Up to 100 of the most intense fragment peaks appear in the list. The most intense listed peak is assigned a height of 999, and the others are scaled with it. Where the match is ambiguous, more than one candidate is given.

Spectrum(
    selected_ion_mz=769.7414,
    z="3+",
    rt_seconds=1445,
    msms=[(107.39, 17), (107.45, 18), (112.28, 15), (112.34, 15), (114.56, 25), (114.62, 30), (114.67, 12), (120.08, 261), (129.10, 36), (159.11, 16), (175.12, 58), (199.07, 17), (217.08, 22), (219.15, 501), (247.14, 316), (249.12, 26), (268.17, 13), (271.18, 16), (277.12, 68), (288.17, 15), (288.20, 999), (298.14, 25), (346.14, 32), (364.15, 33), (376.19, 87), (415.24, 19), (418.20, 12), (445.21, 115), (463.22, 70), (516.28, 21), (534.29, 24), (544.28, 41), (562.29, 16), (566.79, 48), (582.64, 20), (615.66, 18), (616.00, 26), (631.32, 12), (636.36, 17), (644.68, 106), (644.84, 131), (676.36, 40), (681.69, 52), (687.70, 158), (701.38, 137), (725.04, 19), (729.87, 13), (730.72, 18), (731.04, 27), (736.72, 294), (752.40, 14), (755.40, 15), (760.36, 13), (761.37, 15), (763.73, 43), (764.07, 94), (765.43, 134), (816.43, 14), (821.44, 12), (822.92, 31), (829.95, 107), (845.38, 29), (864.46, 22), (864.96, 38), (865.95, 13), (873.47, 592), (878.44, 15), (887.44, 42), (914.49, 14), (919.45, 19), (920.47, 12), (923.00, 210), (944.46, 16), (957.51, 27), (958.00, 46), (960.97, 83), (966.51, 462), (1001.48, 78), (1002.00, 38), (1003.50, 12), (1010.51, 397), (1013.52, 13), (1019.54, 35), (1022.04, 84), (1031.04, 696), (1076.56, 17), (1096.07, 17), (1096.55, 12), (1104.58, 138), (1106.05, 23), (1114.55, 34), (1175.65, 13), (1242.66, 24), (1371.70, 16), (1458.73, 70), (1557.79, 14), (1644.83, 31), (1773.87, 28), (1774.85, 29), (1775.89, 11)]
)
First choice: VFESVSEKLGVGRNETTADLR [99%]
Mods: none | Monoisotopic mass: 2306.1866 Da | Precursor error: +6.8 ppm | Cleavages seen: 15 of 20 | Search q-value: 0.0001 | Neutral mass: 2306.202 Da | Order not shown by the fragments: G12-R13, N14-E15, T16-D19
Matched peaks:
ion	m/z
F immonium	120.08
y1	175.12
int ES-H2O	199.07
int ES	217.08
a2	219.15
b2	247.14
int FE-CO	249.12
y2-NH3	271.18
int FE	277.12
y2	288.20
int FES-H2O	346.14
int FES	364.15
b3	376.19
b4-H2O	445.21
b4	463.22
a5	534.29
b5-H2O	544.28
b5	562.29
y10++	566.79
b6-H2O	631.32
y18+++	644.68
y12++	644.84
y6	676.36
y19+++	687.70
y13++	701.38
y20+++	736.72
b7-H2O	760.36
parent-H2O+++	763.73
parent-NH3+++	764.07
y14++	765.43
b15++	816.43
y15-NH3++	821.44
y15++	829.95
y16-H2O++	864.46
y16-NH3++	864.96
y16++	873.47
y17-NH3++	914.49
y8	919.45
y17++	923.00
y18-H2O++	957.51
y18-NH3++	958.00
y18++	966.51
b19-NH3++	1002.00
b19++	1010.51
b9	1019.54
y19-H2O++	1022.04
y19++	1031.04
b10	1076.56
y20-NH3++	1096.07
y20++	1104.58
y10-H2O	1114.55
b11	1175.65

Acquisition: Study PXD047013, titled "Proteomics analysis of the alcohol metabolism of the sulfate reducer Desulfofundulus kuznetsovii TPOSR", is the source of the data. The material is from Desulfofundulus sp. TPOSR. Recorded for this sample: strain: TPOSR (DSM 110707); genome: GCF_011393055.1; material: cells; treatment: lactate (20 mM) as electron donor; time: mid-exponential phase. Digestion was done with trypsin. Instrument: Orbitrap Exploris 480; fragmentation: HCD.